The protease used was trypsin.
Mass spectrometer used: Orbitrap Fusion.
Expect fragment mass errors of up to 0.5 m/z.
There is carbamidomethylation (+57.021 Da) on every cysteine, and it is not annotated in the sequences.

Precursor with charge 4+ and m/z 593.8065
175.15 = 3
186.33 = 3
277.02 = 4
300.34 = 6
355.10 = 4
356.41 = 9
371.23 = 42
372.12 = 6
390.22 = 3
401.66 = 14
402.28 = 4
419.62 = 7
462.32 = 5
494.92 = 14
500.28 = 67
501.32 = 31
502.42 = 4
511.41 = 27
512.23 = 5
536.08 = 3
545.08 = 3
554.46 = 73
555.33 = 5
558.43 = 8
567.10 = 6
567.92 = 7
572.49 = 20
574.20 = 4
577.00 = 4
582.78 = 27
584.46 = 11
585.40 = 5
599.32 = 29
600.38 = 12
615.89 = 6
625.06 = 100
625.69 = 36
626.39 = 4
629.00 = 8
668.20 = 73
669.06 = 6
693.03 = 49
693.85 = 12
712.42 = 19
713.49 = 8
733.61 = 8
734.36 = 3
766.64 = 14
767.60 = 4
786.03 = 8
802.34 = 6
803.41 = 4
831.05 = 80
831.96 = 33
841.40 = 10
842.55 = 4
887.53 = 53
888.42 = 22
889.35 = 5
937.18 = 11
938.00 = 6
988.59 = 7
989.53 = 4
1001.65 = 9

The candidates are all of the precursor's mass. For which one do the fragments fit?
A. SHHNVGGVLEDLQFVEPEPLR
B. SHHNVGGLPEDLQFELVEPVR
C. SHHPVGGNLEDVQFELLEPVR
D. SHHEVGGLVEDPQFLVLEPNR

The answer is B. The b and y ions that match come to 7 for A, 30 for B, 14 for C and 10 for D.

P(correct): 99%
Marked peaks: 175.15 [y1], 371.23 [y3], 372.12 [y3 M+1], 401.66 [b8(2+)], 494.92 [y8(2+)], 500.28 [y4], 511.41 [b14(3+)], 554.46 [b15(3+)], 572.49 [b11(2+)], 599.32 [y5], 600.38 [y5 M+1], 625.06 [b17(3+)], 629.00 [b12(2+)], 668.20 [b18(3+)], 693.03 [b13(2+)], 712.42 [y6], 713.49 [y6 M+1], 733.61 [b20(3+)], 766.64 [b14(2+)], 786.03 [y13(2+)], 802.34 [b8], 803.41 [b8 M+1], 831.05 [b15(2+)], 841.40 [y7], 887.53 [b16(2+)], 937.18 [b17(2+)], 988.59 [y8], 989.53 [y8 M+1], 1001.65 [b18(2+)]